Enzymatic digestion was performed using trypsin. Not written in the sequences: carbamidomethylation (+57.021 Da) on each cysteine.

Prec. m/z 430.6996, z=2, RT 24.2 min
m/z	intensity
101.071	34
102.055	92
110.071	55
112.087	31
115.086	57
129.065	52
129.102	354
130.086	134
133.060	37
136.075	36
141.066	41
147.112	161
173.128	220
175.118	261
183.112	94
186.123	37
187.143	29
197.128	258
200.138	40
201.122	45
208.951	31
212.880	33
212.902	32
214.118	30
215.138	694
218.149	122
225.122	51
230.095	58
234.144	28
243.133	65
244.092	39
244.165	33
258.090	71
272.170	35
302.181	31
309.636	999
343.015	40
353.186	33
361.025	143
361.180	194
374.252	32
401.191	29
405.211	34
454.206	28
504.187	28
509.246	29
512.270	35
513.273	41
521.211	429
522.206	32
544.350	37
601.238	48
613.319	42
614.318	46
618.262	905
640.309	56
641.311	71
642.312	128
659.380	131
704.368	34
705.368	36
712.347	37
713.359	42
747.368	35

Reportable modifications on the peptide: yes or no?
Nope.

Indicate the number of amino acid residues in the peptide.
The peptide is 7 residues long.

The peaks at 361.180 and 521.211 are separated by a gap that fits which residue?
It works out to 160.031, which fits cysteine (C) with carbamidomethylation (residue mass 160.031).

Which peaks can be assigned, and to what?
m/z 175.118: y1 +R
m/z 361.180: y3 +GE
m/z 521.211: y4 +C
m/z 618.262: y5 +P
m/z 309.636: y5(2+)
m/z 243.133: b2 +EL
m/z 504.187: y4-NH3
m/z 601.238: y5-NH3
m/z 225.122: b2-H2O
m/z 102.055: a1
m/z 215.138: a2
m/z 230.095: internal-PC-CO
m/z 258.090: internal-PC
m/z 112.087: imm R-NH3
m/z 522.206: y4 iso1

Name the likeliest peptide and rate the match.
1. ELPCGER - high

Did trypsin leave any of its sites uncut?
None were missed.